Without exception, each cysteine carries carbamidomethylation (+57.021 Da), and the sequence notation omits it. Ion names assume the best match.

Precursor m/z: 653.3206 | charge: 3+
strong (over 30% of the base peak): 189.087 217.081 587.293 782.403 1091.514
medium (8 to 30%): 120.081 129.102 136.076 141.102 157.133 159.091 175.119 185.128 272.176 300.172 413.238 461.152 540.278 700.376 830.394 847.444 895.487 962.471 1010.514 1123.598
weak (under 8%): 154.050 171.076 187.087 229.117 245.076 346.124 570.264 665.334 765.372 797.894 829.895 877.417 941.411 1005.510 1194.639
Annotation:
mz,ion
120.081,imm F
159.091,imm W
175.119,y1
272.176,a2
300.172,b2
665.334,y5
765.372,y12(2+)
797.894,y13-64(2+)
829.895,y13(2+)
830.394,y13(2+) iso1
877.417,y7-64
941.411,y7
1005.510,y8-64
Candidate peptides: {"LWEEAFLKEM[Oxidation]QSFQR": "fairly confident"}
Modifications: oxidation on M10; Error: -0.2 ppm; Organism: Mus musculus; Measured neutral mass: 1956.940 Da; Order taken from the database: L1-W2, E4-K8, E9-M10, Q11-Q14
Likely co-fragmented peptide: SEEDFLPWER, charge 2, m/z 654.30; its peaks: b2 217.081, b3 346.124, b4 461.152, y4 587.293, y5 700.376, y6 847.444, y7 962.471, y8 1091.514

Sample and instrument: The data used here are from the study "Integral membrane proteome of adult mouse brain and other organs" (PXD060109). Sample organism: Mus musculus. Sample details: genotype: wild type; material: intestine; extract: integral membrane fraction (carbonate-extracted); time: adult. Enzyme used for proteolysis: trypsin.